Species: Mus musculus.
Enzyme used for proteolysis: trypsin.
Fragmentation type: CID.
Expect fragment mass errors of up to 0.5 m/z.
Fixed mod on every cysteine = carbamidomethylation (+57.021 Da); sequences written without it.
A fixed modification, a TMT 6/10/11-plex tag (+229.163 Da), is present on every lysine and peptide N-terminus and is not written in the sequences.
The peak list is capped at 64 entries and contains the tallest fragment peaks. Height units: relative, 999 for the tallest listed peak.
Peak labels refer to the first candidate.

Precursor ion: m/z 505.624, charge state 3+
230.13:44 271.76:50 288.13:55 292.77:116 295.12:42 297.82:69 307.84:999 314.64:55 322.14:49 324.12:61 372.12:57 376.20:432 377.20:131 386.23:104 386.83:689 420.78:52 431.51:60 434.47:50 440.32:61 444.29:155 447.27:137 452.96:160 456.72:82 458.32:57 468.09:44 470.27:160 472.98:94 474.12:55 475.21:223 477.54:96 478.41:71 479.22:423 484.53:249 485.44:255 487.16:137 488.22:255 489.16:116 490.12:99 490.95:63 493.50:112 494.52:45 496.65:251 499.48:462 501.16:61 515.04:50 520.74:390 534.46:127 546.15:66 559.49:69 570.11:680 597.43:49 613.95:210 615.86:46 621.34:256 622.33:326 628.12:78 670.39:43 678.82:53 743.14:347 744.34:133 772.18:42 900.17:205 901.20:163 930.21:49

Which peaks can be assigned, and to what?
376.20 = y1 +K; 475.21 = y2 +V; 546.15 = y3 +A; 386.83 = y5²⁺ +PE; 444.29 = y6²⁺ +D; 515.04 = b3 +GNN; 628.12 = b4 +I; 743.14 = b5 +D; 372.12 = b5²⁺; 420.78 = b6²⁺ +P; 485.44 = b7²⁺ +E; 520.74 = b8²⁺ +A; 570.11 = b9²⁺ +V; 458.32 = y2-NH3; 487.16 = a3; 499.48 = p-H2O³⁺; 377.20 = y1 iso1

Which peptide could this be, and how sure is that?
#1 GNNIDPEAVK [0.99]

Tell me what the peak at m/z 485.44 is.
For m/z 485.44, the assignment is b7²⁺: the first 7 residues (GNNIDPE), charge 2+.

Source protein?
Hepatocyte growth factor receptor (Met, P16056), residues 861 to 870.